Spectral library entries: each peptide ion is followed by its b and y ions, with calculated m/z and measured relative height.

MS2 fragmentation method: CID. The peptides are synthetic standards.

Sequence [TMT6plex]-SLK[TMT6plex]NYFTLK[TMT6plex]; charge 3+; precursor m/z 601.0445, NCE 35
317.20 130 b1+
376.28 460 y1+
394.28 250 b3++
430.29 100 b2+
451.30 789 b4++
489.36 430 y2+
532.83 999 b5++
590.41 769 y3+
606.36 320 b6++
656.89 779 b7++
686.42 210 y7++
713.43 370 b8++
737.48 699 y4+
742.97 430 y8++
787.54 210 b3+
900.54 190 y5+
901.59 130 b4+
1014.58 150 y6+
1064.65 20 b5+
1211.72 50 b6+
1312.77 20 b7+
1425.85 20 b8+

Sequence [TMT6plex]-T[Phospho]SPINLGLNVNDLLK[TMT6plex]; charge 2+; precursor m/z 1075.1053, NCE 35
376.28 370 y1+
411.18 280 b1+
489.36 170 y2+
498.22 110 b2+
595.27 40 b3+
602.44 939 y3+
664.41 10 y10++
708.35 130 b4+
717.47 170 y4+
721.43 20 y11++
822.40 270 b5+
826.50 50 y13++
831.51 370 y5+
870.02 60 y14++
930.58 300 y6+
935.48 380 b6+
992.50 100 b7+
1044.63 529 y7+
1105.59 160 b8+
1157.71 200 y8+
1214.73 999 y9+
1219.63 120 b9+
1318.70 110 b10+
1327.81 390 y10+
1432.74 120 b11+
1441.86 390 y11+
1547.77 360 b12+
1554.94 70 y12+
1651.99 699 y13+
1660.85 50 b13+
1739.03 699 y14+
1773.93 150 b14+

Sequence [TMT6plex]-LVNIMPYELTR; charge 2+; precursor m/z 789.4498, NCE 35
276.17 10 y2+
343.25 669 b1+
389.25 280 y3+
389.71 210 y6++
442.32 500 b2+
511.77 10 y8++
518.29 40 y4+
556.37 689 b3+
618.33 10 y10++
669.45 919 b4+
681.36 30 y5+
778.41 749 y6+
800.49 999 b5+
897.54 20 b6+
909.45 839 y7+
1022.53 290 y8+
1060.61 110 b7+
1136.58 979 y9+
1189.65 470 b8+
1235.65 969 y10+
1302.73 160 b9+
1403.78 150 b10+

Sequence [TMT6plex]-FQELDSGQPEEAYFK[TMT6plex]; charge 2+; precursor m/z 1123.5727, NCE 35
376.28 100 y1+
377.24 70 b1+
505.30 120 b2+
523.34 160 y2+
634.34 280 b3+
686.41 160 y3+
747.42 160 b4+
757.44 240 y4+
862.45 999 b5+
886.49 150 y5+
949.48 140 b6+
1006.50 140 b7+
1015.53 30 y6+
1112.58 370 y7+
1134.56 430 b8+
1231.62 10 b9+
1240.64 40 y8+
1297.66 150 y9+
1360.66 90 b10+
1384.69 639 y10+
1489.70 130 b11+
1499.72 150 y11+
1560.74 80 b12+
1612.81 100 y12+
1723.80 90 b13+
1741.85 40 y13+
1869.91 20 y14+
1870.87 70 b14+

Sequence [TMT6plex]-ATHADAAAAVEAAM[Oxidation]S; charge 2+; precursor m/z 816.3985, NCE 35
253.09 30 y2+
324.12 40 y3+
395.16 40 y4+
402.26 10 b2+
434.23 50 b7++
469.75 140 b8++
505.27 340 b9++
524.20 70 y5+
539.31 30 b3+
554.80 260 b10++
610.35 30 b4+
615.77 10 y13++
619.32 500 b11++
623.27 70 y6+
654.84 999 b12++
690.36 749 b13++
694.31 40 y7+
725.38 70 b5+
763.88 609 b14++
765.34 80 y8+
796.42 60 b6+
836.38 10 y9+
867.45 120 b7+
907.42 10 y10+
938.49 170 b8+
1009.53 250 b9+
1108.59 380 b10+
1237.64 220 b11+
1308.67 120 b12+
1379.71 80 b13+

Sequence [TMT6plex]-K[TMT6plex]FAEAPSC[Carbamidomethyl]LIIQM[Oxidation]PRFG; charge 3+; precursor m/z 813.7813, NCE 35
367.75 42 b2++
403.27 125 b3++
467.79 458 b4++
476.26 166 y4+
489.27 83 y8++
503.31 250 b5++
551.84 83 b6++
587.43 83 b1+
595.35 125 b7++
623.30 125 y5+
669.34 83 y11++
675.37 458 b8++
717.87 291 y12++
731.91 624 b9++
734.50 83 b2+
751.36 333 y6+
753.38 42 y13++
788.45 999 b10++
805.53 42 b3+
844.99 166 b11++
864.44 375 y7+
909.02 291 b12++
934.58 166 b4+
977.52 291 y8+
982.54 166 b13++
1005.61 333 b5+
1090.61 125 y9+
1109.12 42 b15++
1434.72 83 y12+

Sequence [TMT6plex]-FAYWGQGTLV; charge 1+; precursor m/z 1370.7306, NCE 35
448.28 170 b2+
574.32 10 y6+
611.34 509 b3+
760.40 50 y7+
797.42 519 b4+
854.44 300 b5+
923.46 20 y8+
982.50 639 b6+
994.50 20 y9+
1039.52 340 b7+
1140.57 939 b8+
1253.65 999 b9+

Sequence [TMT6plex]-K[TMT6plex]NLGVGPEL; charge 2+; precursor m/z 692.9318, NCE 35
358.20 60 y3+
415.22 60 y4+
436.29 240 b4++
485.83 420 b5++
514.29 310 y5+
562.86 60 b7++
571.31 20 y6+
587.43 50 b1+
627.38 999 b8++
701.47 50 b2+
814.56 100 b3+
871.58 120 b4+
970.64 230 b5+
1027.67 170 b6+

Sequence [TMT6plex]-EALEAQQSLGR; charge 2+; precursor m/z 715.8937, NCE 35
232.14 30 y2+
345.22 30 y3+
359.21 370 b1+
380.21 20 y7++
430.25 370 b2+
432.26 80 y4+
543.33 549 b3+
560.32 70 y5+
672.38 999 b4+
688.37 100 y6+
743.41 370 b5+
759.41 839 y7+
871.47 450 b6+
888.45 420 y8+
999.53 180 b7+
1001.54 340 y9+
1072.57 549 y10+
1086.56 120 b8+
1199.65 60 b9+
1256.67 140 b10+

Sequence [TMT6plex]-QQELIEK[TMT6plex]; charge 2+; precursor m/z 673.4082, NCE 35
358.23 569 b1+
376.28 919 y1+
486.29 400 b2+
505.32 709 y2+
615.33 879 b3+
618.40 659 y3+
728.41 779 b4+
731.49 839 y4+
841.50 659 b5+
860.53 440 y5+
970.54 969 b6+
988.59 999 y6+

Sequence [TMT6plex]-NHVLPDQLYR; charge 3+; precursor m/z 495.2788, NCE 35
175.12 20 y1+
241.14 120 b2++
290.67 779 b3++
338.18 70 y2+
344.21 20 b1+
347.22 749 b4++
395.74 40 b5++
396.21 939 y6++
451.27 20 y3+
452.75 160 y7++
453.26 170 b6++
481.27 500 b2+
517.29 10 b7++
573.83 10 b8++
579.32 110 y4+
580.34 280 b3+
655.36 20 b9++
693.42 370 b4+
694.35 130 y5+
791.40 999 y6+
904.49 140 y7+
905.50 50 b6+

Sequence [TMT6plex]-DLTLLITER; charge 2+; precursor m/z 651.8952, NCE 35
304.16 40 y2+
345.20 529 b1+
405.21 110 y3+
458.28 200 b2+
518.29 140 y4+
559.33 280 b3+
631.38 310 y5+
672.41 549 b4+
744.46 210 y6+
785.50 999 b5+
845.51 340 y7+
898.58 769 b6+
958.59 569 y8+
999.63 160 b7+
1128.67 260 b8+